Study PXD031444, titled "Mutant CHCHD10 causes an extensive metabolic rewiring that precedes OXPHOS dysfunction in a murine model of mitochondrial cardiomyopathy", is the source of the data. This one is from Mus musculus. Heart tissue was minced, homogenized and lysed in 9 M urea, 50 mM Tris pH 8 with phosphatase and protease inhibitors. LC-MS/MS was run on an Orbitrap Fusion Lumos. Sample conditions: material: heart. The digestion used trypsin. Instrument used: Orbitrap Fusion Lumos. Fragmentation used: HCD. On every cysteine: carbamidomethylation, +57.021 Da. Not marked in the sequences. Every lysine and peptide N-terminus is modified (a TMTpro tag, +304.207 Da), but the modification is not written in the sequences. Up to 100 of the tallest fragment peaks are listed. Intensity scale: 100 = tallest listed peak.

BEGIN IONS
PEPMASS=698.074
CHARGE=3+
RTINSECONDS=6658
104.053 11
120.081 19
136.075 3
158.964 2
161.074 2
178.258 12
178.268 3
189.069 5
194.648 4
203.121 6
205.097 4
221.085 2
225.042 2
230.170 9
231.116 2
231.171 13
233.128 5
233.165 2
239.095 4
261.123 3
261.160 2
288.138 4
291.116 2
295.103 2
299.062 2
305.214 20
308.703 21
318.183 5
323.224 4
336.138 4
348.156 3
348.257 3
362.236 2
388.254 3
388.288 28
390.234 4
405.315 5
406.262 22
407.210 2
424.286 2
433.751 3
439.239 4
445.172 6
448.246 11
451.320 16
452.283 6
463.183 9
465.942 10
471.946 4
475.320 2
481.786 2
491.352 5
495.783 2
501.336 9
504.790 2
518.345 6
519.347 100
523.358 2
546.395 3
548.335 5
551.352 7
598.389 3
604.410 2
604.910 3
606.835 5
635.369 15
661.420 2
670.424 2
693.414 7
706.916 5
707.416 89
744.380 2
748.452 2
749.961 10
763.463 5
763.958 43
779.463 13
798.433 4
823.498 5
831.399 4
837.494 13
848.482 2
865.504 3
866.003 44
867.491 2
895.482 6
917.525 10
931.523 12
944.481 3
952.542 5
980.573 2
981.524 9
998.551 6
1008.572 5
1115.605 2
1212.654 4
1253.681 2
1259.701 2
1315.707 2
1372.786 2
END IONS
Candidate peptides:
- TIPYSDKLFGMVL: 0.99
PTMs: only the fixed ones; Molecular formula: C86[13C]14H160N16[15N]4O25S; Explained intensity: 64%; Backbone bonds with an ion: 9 of 12; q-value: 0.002; Protein: MICOS complex subunit Mic60 (Immt, Q8CAQ8); Species: Mus musculus; Stretches of unproven order: P3-Y4, S5-D6, V12-L13
Peak identities:
* 231.171 = y2
* 406.262 = b1
* 519.347 = b2
* 779.463 = b4
* 981.524 = b6
* 707.416 = b7(2+)
* 763.958 = b8(2+)
* 837.494 = b9(2+)
* 866.003 = b10(2+)
* 931.523 = b11(2+)
* 501.336 = b2-H2O
* 598.389 = b3-H2O
* 848.482 = b5-H2O
* 491.352 = a2
* 161.074 = int GM-CO
* 189.069 = int GM
* 203.121 = int MV-CO
* 205.097 = int FG
* 231.116 = int MV
* 233.128 = int PY-CO
* 233.165 = int LF-CO
* 261.123 = int PY
* 261.160 = int LF
* 288.138 = int GMV
* 318.183 = int LFG
* 336.138 = int FGM
* 348.156 = int PYS
* 463.183 = int PYSD
* 546.395 = int KL
* 548.335 = int DK
* 635.369 = int SDK
* 661.420 = int DKL
* 748.452 = int SDKL
* 798.433 = int YSDK
* 895.482 = int PYSDK
* 1008.572 = int PYSDKL
* 104.053 = Imm-M
* 120.081 = Imm-F
* 136.075 = Imm-Y
* 305.214 = tag ion